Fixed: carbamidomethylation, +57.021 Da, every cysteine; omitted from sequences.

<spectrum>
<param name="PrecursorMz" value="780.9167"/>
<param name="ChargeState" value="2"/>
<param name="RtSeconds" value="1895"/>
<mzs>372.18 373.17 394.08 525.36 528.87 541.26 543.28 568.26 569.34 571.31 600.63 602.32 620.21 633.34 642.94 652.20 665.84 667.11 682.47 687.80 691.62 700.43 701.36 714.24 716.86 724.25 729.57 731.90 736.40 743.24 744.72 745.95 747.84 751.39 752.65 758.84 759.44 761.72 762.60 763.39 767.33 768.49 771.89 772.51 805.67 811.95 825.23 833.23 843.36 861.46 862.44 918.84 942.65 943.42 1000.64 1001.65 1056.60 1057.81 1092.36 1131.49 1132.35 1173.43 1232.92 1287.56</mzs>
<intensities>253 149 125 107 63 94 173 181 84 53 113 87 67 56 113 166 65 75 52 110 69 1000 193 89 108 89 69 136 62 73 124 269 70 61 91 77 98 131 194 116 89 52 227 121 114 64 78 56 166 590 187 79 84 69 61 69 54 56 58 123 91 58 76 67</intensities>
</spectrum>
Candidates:
1) SVAATMGKDPSQLQK [0.99]
Chemical formula: C65H113N19O23S; Precursor error: +13.5 ppm; Bond coverage: 5 of 14; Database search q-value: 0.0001; Residues whose order the peaks leave open: S1-V2, A3-T5, G7-D9, P10-Q12, L13-K15
Peak labels: 543.28 is b6-H2O, 682.47 is y6-H2O, 687.80 is y13++, 700.43 is y6, 701.36 is y6 iso1, 771.89 is p-H2O++, 843.36 is b9-H2O, 861.46 is b9, 862.44 is b9 iso1, 1000.64 is y9, 1131.49 is y10, 1132.35 is y10 iso1, 1173.43 is b12

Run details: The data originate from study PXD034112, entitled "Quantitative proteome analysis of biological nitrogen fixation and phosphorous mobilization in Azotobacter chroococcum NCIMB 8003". Sample conditions: organism: Azotobacter chroococcum; strain: NCIMB 8003; material: cells. For digestion, trypsin was used. Peptides were fragmented with CID and the spectra were recorded on Orbitrap Fusion. Fragment m/z values are accurate only to about 0.5.